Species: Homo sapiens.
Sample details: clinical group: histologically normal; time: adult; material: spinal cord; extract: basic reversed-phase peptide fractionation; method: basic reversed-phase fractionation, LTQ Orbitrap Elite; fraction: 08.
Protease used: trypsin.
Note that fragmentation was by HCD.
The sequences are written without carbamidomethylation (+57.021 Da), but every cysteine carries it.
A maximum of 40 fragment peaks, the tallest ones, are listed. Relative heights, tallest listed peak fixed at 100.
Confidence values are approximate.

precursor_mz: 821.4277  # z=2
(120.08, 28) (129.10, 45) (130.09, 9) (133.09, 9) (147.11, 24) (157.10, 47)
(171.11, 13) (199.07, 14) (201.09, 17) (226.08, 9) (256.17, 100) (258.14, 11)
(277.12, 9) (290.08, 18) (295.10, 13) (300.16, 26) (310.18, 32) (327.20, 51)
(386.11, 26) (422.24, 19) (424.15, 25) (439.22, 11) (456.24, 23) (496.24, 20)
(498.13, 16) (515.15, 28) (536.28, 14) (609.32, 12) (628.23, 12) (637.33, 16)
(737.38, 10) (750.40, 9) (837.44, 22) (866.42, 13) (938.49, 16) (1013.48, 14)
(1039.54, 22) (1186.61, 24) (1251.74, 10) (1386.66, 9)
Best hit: [+43.0058]-LVAEFTTSLTNFQK 0.99
Modifications: carbamylation on the N-terminus; Explained intensity: 63%; Bonds covered: 11 of 13; From protein: Syntaxin-7 (STX7, O15400); Precursor neutral mass: 1640.841 Da; Order not fixed by the main ion series: S8-L9, F12-Q13
Annotation: 120.08 (imm. F), 129.10 (a1), 130.09 (y1-NH3), 147.11 (y1), 157.10 (b1), 171.11 (int. VA), 201.09 (int. AE), 256.17 (b2), 258.14 (y2-NH3), 277.12 (int. EF), 300.16 (int. VAE), 327.20 (b3), 422.24 (y3), 456.24 (b4), 536.28 (y4), 637.33 (y5), 837.44 (y7), 938.49 (y8), 1039.54 (y9), 1186.61 (y10)